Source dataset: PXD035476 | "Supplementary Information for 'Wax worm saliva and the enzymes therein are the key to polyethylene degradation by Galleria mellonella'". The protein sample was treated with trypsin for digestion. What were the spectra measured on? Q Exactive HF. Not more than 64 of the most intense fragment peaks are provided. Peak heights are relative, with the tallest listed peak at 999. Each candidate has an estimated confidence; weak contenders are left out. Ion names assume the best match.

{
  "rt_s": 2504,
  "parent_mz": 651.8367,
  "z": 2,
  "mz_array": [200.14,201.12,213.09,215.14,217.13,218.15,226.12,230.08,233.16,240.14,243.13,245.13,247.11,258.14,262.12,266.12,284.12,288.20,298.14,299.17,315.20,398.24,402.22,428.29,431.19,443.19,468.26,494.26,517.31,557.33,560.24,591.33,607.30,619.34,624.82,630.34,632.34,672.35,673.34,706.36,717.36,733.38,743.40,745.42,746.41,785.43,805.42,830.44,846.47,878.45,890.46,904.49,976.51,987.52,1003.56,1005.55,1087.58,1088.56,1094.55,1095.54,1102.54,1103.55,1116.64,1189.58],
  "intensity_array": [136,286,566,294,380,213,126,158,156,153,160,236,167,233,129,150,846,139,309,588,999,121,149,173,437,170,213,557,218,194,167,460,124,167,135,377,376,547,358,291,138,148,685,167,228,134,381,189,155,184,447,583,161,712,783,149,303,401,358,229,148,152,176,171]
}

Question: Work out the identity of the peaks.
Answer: 218.15 [y2], 315.20 [y3], 428.29 [y4], 557.33 [y5], 672.35 [y6], 743.40 [y7], 890.46 [y8], 987.52 [y9], 494.26 [y9²⁺], 1102.54 [y10], 1189.58 [y11], 201.12 [b2], 200.14 [y2-H2O], 298.14 [b3-H2O], 431.19 [int(DPFA)], 560.24 [int(PFADE)], 1103.55 [y10 iso1]

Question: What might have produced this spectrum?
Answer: LSDPFADELPAK (confident, 99%)
Likely interfering peptide: NAIVVVDATPFR (2+), giving 299.17 [b3], 398.24 [b4], 591.33 [y5], 706.36 [y6], 805.42 [y7], 904.49 [y8], 1003.56 [y9], 1116.64 [y10]